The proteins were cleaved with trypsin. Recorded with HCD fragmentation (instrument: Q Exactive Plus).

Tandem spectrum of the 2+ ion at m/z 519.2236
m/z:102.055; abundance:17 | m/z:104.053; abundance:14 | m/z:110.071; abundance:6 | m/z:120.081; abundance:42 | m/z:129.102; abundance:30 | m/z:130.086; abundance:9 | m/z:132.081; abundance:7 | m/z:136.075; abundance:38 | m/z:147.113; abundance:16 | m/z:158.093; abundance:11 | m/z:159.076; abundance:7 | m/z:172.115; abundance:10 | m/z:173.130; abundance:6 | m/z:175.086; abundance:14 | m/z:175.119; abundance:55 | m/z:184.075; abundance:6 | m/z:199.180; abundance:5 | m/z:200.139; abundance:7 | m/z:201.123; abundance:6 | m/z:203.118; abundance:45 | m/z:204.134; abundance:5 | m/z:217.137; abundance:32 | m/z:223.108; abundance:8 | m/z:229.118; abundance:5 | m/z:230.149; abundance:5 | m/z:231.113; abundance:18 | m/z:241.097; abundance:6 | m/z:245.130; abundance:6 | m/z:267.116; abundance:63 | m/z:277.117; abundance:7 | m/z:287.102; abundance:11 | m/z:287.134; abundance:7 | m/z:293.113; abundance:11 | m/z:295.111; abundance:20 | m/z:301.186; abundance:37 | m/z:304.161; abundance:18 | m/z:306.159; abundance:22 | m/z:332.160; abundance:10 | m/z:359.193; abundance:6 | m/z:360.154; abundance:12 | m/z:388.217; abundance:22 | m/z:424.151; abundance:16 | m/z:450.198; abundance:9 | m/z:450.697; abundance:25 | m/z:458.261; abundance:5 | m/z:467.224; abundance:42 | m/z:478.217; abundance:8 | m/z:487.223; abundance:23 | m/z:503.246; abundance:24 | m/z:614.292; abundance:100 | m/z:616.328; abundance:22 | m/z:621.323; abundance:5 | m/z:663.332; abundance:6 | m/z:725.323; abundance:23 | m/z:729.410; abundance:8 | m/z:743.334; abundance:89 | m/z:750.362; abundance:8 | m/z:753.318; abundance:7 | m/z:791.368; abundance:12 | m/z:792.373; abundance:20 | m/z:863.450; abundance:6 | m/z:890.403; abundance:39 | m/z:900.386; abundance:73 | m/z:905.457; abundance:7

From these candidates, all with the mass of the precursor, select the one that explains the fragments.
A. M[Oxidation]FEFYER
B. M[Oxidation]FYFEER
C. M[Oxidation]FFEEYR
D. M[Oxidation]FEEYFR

Answer: A, M[Oxidation]FEFYER. Matched ions (b and y): 8 for A, 5 for B, 5 for C and 6 for D.

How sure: 0.99
Peak identities: 175.119 (y1 +R), 304.161 (y2 +E), 467.224 (y3 +Y), 614.292 (y4 +F), 743.334 (y5 +E), 890.403 (y6 +F), 295.111 (b2 +M[Oxidation]F), 424.151 (b3 +E), 158.093 (y1-NH3), 287.134 (y2-NH3), 450.198 (y3-NH3), 725.323 (y5-H2O), 231.113 (b2-CH4SO), 360.154 (b3-CH4SO), 267.116 (a2), 487.223 (p-CH4SO^2), 277.117 (int FE), 293.113 (int YE), 102.055 (immonium E), 104.053 (immonium M), 120.081 (immonium F), 136.075 (immonium Y)